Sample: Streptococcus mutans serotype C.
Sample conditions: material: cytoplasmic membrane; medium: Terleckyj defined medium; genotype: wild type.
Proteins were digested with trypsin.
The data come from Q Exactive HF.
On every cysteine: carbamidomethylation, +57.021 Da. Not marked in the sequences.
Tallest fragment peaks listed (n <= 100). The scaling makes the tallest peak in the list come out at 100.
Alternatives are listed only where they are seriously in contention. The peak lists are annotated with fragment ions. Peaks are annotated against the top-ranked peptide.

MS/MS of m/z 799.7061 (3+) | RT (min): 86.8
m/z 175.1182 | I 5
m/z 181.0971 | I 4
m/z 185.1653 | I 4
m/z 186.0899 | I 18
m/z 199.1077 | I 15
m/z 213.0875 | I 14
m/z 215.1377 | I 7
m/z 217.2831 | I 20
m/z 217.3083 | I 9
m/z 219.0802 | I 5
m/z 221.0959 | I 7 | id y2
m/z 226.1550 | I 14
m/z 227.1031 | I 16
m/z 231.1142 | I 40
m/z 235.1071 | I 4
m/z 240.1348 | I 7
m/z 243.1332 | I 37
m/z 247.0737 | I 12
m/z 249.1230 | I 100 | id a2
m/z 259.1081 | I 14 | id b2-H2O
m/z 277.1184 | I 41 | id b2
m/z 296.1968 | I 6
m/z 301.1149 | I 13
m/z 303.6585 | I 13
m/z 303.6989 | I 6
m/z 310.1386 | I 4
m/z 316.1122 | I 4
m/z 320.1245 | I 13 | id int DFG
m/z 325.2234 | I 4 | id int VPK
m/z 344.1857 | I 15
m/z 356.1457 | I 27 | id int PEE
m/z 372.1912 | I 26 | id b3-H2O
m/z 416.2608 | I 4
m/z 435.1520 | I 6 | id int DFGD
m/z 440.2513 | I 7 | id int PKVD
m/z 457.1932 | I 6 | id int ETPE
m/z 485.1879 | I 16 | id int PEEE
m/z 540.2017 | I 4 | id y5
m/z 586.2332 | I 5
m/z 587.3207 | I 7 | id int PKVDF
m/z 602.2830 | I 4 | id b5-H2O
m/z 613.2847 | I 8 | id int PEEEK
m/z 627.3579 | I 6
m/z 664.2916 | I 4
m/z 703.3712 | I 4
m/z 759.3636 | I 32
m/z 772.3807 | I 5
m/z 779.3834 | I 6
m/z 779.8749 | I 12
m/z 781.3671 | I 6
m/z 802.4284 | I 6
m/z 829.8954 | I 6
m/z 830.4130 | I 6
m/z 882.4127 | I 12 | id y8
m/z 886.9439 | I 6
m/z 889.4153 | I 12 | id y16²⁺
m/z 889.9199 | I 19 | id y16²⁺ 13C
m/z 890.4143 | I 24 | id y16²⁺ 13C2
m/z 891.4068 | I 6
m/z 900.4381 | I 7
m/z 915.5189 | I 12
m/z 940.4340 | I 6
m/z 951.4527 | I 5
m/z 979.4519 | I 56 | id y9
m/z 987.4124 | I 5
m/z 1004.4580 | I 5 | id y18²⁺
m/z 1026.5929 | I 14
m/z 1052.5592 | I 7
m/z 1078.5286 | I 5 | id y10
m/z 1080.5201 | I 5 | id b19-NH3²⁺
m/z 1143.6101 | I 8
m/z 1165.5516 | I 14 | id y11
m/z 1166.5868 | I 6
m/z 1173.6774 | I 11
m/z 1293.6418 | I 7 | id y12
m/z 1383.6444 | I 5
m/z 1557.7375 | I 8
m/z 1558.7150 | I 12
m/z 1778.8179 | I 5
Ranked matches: {"EFLETPEEEKSVPKVDFGDMA": "good"}
Modifications: none | Monoisotopic mass: 2396.1094 Da | Matched intensity: 47% | Cleavages seen: 10 of 20 | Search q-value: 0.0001 | Source protein: LemA family protein (lemA, Q93D94) | Taxon: Streptococcus mutans | Precursor neutral mass: 2396.096 Da | Order taken from the database: E1-F2, E4-T5, P6-E9, K14-D16, F17-D19, M20-A21